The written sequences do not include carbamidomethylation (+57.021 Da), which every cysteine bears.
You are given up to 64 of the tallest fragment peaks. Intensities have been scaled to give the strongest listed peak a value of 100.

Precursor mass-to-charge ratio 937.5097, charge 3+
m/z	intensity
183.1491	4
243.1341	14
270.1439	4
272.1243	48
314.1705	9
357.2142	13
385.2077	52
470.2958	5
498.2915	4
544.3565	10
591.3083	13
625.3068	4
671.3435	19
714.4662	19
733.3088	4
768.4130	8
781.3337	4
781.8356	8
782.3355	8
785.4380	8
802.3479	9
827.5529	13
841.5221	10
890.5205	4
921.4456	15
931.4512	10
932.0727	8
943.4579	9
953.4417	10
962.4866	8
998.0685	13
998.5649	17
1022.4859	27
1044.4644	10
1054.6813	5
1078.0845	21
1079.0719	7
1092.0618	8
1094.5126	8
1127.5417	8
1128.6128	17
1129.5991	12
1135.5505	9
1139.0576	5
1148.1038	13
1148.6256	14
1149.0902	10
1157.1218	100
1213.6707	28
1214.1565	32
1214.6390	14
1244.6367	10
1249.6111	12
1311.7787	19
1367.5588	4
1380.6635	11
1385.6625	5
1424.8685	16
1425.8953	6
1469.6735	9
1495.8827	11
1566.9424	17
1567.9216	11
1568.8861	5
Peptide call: AAQ[+0.9840]LIGTCSQNVAAIQEQVLGLGALRK
Reliability: 99%
Chemical formula: C120H208N36O39S
Mass error: -1.7 ppm
Matched intensity: 55%
Bond coverage: 15 of 26
Protein's organism: Homo sapiens
Assigned peaks: 243.1341 Q[+0.9840]L internal; 272.1243 b3; 314.1705 AQ[+0.9840]L internal; 357.2142 a4; 385.2077 b4; 470.2958 a5; 498.2915 b5; 544.3565 y5; 714.4662 y7; 827.5529 y8; 890.5205 y17++; 998.0685 y19++; 998.5649 y19++ 13C; 1054.6813 y10; 1078.0845 y20++; 1128.6128 y21++; 1148.1038 y22-H2O++; 1148.6256 y22-NH3++; 1157.1218 y22++; 1213.6707 y23++; 1311.7787 y12; 1424.8685 y13; 1495.8827 y14; 1566.9424 y15

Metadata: Sample from Homo sapiens. The digestion used trypsin. These are HCD spectra.